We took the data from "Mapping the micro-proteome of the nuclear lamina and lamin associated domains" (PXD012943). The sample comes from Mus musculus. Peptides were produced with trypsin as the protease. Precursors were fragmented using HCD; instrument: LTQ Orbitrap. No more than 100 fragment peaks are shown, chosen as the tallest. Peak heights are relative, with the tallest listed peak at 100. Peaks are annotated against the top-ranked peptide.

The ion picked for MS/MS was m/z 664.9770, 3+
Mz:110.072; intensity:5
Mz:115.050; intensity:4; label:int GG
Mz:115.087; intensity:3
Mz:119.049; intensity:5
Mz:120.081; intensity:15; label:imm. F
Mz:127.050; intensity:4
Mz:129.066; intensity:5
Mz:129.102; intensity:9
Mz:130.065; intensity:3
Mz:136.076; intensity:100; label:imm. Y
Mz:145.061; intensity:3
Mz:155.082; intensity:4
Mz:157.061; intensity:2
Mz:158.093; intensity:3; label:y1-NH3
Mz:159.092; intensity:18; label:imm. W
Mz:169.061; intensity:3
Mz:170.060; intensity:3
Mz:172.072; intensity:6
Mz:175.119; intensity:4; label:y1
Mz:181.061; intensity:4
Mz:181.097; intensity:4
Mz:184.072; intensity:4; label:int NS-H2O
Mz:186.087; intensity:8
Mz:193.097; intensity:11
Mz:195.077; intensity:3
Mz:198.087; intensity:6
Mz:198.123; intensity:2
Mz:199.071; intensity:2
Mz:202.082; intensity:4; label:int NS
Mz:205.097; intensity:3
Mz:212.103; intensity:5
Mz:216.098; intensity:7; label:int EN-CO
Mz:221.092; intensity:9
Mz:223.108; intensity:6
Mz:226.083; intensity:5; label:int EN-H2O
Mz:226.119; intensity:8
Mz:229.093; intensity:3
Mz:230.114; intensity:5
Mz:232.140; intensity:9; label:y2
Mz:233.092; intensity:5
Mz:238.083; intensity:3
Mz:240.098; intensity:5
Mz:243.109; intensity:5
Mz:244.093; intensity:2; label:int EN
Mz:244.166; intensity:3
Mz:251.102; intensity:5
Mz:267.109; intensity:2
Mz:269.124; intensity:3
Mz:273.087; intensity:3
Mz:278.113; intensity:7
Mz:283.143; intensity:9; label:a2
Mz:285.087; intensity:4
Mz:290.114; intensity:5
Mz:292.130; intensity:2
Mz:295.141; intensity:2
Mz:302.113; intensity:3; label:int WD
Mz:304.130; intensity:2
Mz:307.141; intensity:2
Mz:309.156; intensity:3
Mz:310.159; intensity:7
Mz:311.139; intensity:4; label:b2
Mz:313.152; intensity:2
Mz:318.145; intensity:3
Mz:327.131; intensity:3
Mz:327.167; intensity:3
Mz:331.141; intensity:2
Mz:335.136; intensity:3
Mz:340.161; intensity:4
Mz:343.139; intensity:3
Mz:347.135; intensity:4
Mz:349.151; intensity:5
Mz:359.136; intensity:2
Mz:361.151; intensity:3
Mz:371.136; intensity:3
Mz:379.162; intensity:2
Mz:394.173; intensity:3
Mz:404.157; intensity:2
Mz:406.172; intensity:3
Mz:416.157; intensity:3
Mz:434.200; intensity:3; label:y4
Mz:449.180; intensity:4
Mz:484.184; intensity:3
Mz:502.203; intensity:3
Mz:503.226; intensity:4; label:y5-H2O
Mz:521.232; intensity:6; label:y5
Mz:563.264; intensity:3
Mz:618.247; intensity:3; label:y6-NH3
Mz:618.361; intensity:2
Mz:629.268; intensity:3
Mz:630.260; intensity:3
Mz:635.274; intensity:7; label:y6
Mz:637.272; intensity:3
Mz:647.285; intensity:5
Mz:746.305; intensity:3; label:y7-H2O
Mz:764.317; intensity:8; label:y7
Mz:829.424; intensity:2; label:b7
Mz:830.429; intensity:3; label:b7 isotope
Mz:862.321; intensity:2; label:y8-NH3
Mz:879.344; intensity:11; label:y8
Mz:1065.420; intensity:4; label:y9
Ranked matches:
#1 YFYKGGLVWDENSSDGR (very strong, 99%)
Calculated monoisotopic mass: 1991.9014 Da | Bonds covered: 10 of 16 | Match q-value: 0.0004 | Order taken from the database: Y1-F2, Y3-L7, S14-D15